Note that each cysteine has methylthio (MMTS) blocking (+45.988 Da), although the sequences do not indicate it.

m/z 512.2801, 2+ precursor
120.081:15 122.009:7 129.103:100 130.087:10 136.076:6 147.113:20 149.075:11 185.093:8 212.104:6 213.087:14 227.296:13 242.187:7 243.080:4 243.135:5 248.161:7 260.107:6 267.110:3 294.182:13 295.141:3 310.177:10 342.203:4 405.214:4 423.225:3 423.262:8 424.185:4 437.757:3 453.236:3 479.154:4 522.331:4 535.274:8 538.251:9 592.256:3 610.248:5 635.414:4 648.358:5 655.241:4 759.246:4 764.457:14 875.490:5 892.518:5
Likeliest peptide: MQELVLYK
Match probability: 0.99
Formula: C47H78N10O13S
Theoretical neutral mass: 1022.5471 Da
Mass error: -1.4 ppm
Explained intensity: 55%
Precursor neutral mass: 1022.546 Da
Peak identities:
y1-H2O: 129.103
y1-NH3: 130.087
Y immonium: 136.076
y1: 147.113
b2-NH3: 243.080
b2: 260.107
y2: 310.177
int. ELV: 342.203
y3: 423.262
y7-H2O++: 437.757
y4: 522.331
y5: 635.414
y6: 764.457
y7-NH3: 875.490
y7: 892.518

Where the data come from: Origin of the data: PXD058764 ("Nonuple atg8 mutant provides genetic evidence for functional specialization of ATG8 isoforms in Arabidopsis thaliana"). The material is from Arabidopsis thaliana. Sample details: strain: Col-0; material: seedlings, 7-day-old; extract: streptavidin pull-down of biotinylated proteins, on-bead trypsin digest. Digestion of the proteins employed trypsin. Fragmentation: HCD; instrument: Orbitrap Exploris 480.